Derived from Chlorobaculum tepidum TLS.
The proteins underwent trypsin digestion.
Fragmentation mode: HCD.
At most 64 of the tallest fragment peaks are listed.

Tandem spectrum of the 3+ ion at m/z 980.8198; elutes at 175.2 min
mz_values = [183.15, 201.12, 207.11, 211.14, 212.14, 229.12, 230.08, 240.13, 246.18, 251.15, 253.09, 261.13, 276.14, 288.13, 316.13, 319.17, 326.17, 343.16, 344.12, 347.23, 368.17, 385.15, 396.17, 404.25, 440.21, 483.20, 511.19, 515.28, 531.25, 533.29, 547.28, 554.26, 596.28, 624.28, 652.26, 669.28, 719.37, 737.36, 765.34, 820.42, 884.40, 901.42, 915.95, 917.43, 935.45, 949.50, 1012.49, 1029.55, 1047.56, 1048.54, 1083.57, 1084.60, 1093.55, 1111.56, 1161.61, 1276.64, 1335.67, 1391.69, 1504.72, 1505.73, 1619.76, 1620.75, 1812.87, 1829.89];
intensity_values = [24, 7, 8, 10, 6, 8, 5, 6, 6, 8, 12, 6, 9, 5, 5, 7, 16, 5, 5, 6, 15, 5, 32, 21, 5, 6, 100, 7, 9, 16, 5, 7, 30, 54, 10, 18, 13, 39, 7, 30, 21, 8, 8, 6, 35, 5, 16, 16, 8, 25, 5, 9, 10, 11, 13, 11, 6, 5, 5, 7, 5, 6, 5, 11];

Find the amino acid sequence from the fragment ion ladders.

Charge 3+ and m/z 980.8198 put the neutral mass of the precursor at 2939.438 Da.

y series, read from the C-terminus, beginning at water plus a proton (19.018):
y2 246.18: +227.16 = a gap that could be K + V
y3 347.23: +101.05 = T
y4 404.25: +57.02 = G
y5 533.29: +129.04 = E
y6 719.37: +186.08 = W
y7 820.42: +101.05 = T
y8 935.45: +115.03 = D
y9 1048.54: +113.09 = L/I
y10 1161.61: +113.07 = L/I
y11 1276.64: +115.03 = D
y13 1504.72: +228.08 = a gap that could be M + P, or N + N
y14 1619.76: +115.04 = D
y16 1829.89: +210.13 = a gap that could be L/I + P
Spacing between the final y ion and MH+: 1110.55 = residues not identified by this step

b series, read from the N-terminus, starting from a proton (1.007):
b? 396.17: +395.16 = residues not identified by this step
b? 511.19: +115.02 = D
b? 624.28: +113.09 = L/I
b? 737.36: +113.08 = L/I
b? 884.40: +147.04 = M(+15.99)
b? 1012.49: +128.09 = K
b? 1111.56: +99.07 = V

Together the steps give [395.16]DLLM(ox)KV[210.13]D[228.08]DLLDTWEGT[227.16], with each open stretch written as its mass. Leu and Ile weigh the same, so both are written L.

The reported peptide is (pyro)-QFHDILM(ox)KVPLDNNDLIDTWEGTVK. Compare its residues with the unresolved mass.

(pyro)-QFH weighs 395.159, for the gap of 395.16.
PL weighs 210.137, for the gap of 210.13.
NN weighs 228.086, for the gap of 228.08.
VK weighs 227.163, for the gap of 227.16.
The whole peptide comes to 2939.438 Da, against 2939.438 measured.

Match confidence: 0.99
Labelled peaks: 183.15 -> internal PL-28, 201.12 -> internal TV, 211.14 -> internal PL, 229.12 -> internal DI, 230.08 -> internal DN, 246.18 -> y_2, 253.09 -> internal HD, 261.13 -> internal LM(ox), 276.14 -> internal M(ox)K, 288.13 -> internal TW, 316.13 -> internal WE, 326.17 -> internal PLD, 343.16 -> internal LDN, 344.12 -> internal DNN, 347.23 -> y_3, 368.17 -> a_3, 396.17 -> b_3, 404.25 -> y_4, 440.21 -> internal PLDN, 483.20 -> a_4, 511.19 -> b_4, 515.28 -> y_5-18, 533.29 -> y_5, 547.28 -> b_9-18^2+, 554.26 -> internal PLDNN, 596.28 -> a_5, 624.28 -> b_5, 669.28 -> internal PLDNND, 719.37 -> y_6, 737.36 -> b_6, 820.42 -> y_7, 884.40 -> b_7, 917.43 -> y_8-18, 935.45 -> y_8, 1012.49 -> b_8, 1047.56 -> b_9-64, 1048.54 -> y_9, 1083.57 -> a_9, 1093.55 -> b_9-18, 1111.56 -> b_9, 1161.61 -> y_10, 1276.64 -> y_11, 1504.72 -> y_13, 1505.73 -> y_13 isotope, 1619.76 -> y_14, 1620.75 -> y_14 isotope, 1812.87 -> y_16-17, 1829.89 -> y_16